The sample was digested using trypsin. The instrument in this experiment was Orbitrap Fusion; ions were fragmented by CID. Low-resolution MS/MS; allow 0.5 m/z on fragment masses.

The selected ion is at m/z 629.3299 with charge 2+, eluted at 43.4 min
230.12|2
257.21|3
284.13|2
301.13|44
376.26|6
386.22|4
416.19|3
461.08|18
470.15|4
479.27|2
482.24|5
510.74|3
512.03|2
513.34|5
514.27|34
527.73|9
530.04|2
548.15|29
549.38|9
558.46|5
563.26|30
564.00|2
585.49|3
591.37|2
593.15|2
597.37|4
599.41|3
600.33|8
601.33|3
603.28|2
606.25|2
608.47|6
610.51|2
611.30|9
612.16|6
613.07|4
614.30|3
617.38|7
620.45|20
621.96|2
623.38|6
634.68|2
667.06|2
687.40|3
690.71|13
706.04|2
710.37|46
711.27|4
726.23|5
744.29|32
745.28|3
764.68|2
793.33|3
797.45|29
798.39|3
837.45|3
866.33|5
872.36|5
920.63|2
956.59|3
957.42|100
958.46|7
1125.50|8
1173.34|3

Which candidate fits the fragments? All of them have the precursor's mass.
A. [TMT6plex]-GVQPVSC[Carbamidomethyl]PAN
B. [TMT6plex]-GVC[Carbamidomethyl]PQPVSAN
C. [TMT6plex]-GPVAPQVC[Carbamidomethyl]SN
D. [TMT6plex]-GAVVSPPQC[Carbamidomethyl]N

[TMT6plex]-GVQPVSC[Carbamidomethyl]PAN, candidate A.

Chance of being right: 90%
Identified fragments: 284.13 y3-17 | 301.13 y3 | 386.22 b2 | 461.08 y4 | 514.27 b3 | 530.04 y5-18 | 548.15 y5 | 611.30 b4 | 620.45 precursor-18(2+) | 710.37 b5 | 711.27 b5 iso1 | 726.23 y7-18 | 744.29 y7 | 745.28 y7 iso1 | 797.45 b6 | 798.39 b6 iso1 | 872.36 y8 | 957.42 b7 | 958.46 b7 iso1 | 1125.50 b9